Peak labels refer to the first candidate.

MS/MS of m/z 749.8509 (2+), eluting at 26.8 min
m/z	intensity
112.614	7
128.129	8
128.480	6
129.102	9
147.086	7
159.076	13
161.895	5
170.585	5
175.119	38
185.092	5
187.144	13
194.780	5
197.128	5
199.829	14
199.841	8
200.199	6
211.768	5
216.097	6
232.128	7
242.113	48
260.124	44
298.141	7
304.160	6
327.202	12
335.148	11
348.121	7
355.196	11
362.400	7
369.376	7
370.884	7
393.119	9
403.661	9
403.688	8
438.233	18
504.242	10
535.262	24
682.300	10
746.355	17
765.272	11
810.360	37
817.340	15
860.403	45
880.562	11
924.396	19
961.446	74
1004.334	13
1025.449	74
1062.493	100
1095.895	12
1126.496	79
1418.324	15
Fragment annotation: {"b2": 159.076, "y1": 175.119, "int TN": 216.097, "a3": 232.128, "b3-H2O": 242.113, "b3": 260.124, "y2": 335.148, "b4-H2O": 355.196, "y4": 535.262, "y5": 682.300, "y6": 810.360, "y7-CH4SO": 860.403, "y7": 924.396, "y8-CH4SO": 961.446, "y8": 1025.449, "y9-CH4SO": 1062.493, "y9": 1126.496}
Best hit: TGTLTTNQM[+15.9949]TVC[+57.0215]R [99%]
PTMs: oxidation on M9 and carbamidomethylation on C12; Share of listed intensity explained: 67%; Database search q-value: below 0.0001; Protein match: Calcium-transporting ATPase (SMA1, Q27779); Protein's organism: Schistosoma mansoni

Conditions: Biological source: Schistosoma mansoni. Conditions of this sample: material: esophageal fragment of adult worm; time: adult, 45 days after mouse infection. For digestion, trypsin was used. Data acquired on Q Exactive HF.